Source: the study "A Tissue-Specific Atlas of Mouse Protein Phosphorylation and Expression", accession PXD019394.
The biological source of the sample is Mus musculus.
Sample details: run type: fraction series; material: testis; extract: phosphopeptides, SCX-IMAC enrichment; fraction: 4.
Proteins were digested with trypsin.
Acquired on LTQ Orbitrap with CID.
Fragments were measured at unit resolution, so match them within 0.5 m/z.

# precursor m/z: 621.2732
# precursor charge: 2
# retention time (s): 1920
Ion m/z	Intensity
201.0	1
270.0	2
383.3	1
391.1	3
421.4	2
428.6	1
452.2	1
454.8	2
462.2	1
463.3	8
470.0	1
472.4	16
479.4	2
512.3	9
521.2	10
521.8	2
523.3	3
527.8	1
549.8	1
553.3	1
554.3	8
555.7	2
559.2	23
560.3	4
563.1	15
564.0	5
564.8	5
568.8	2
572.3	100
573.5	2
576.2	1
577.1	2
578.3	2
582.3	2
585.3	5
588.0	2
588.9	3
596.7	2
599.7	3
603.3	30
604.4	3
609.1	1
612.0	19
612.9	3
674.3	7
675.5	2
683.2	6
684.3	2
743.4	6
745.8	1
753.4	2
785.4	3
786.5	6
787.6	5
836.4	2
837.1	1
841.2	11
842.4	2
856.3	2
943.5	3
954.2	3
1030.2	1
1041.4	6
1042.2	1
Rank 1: LSSLS(ph)DPASER 98%
Modified residues: phosphorylation on S5; Molecular formula: C47H81N14O23P; Calculated monoisotopic mass: 1240.5337 Da; Share of listed intensity explained: 64%; Bond coverage: 7 of 10
Interpreted peaks:
m/z 572.3: p-H3PO4²⁺
m/z 559.2: y5
m/z 612.0: p-H2O²⁺
m/z 472.4: y9-H3PO4²⁺
m/z 841.2: y7
m/z 521.2: y9²⁺
m/z 512.3: y9-H2O²⁺
m/z 674.3: y6
m/z 743.4: y7-H3PO4
m/z 1041.4: y9
m/z 683.2: b6
m/z 564.8: y10²⁺
m/z 585.3: b6-H3PO4
m/z 560.3: y5 13C
m/z 943.5: y9-H3PO4
m/z 391.1: y3
m/z 270.0: b3-H2O
m/z 856.3: y8-H3PO4
m/z 842.4: y7 13C
m/z 684.3: b6 13C
m/z 753.4: b8-H3PO4
m/z 462.2: y4